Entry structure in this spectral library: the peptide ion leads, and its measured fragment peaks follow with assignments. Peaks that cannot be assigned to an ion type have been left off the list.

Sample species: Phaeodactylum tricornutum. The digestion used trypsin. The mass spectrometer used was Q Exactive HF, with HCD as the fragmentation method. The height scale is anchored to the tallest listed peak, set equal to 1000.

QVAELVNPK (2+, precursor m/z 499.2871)
101.071 = 172 "a1+" / 102.055 = 206 "imm. E" / 129.102 = 750 "y1-H2O+" / 130.086 = 477 "y1-NH3+" /
147.113 = 685 "y1+" / 200.139 = 439 "a2+" / 210.123 = 148 "b2-H2O+" / 211.107 = 47 "b2-NH3+" /
226.154 = 139 "y2-H2O+" / 228.133 = 157 "b2+" / 244.165 = 1000 "y2+" / 282.145 = 56 "b3-NH3+" /
314.172 = 201 "int AEL" / 341.177 = 176 "y3-NH3+" / 358.209 = 344 "y3+" / 410.202 = 166 "b4-H2O+" /
457.277 = 177 "y4+" / 490.280 = 113 "precursor-H2O++" / 523.283 = 121 "b5-H2O+" / 524.274 = 126 "b5-NH3+" /
570.364 = 233 "y5+" / 623.338 = 145 "b6-NH3+" / 699.399 = 115 "y6+" / 736.401 = 58 "b7-H2O+" /
770.448 = 227 "y7+" / 834.429 = 208 "b8-NH3+"
Conf.: 99%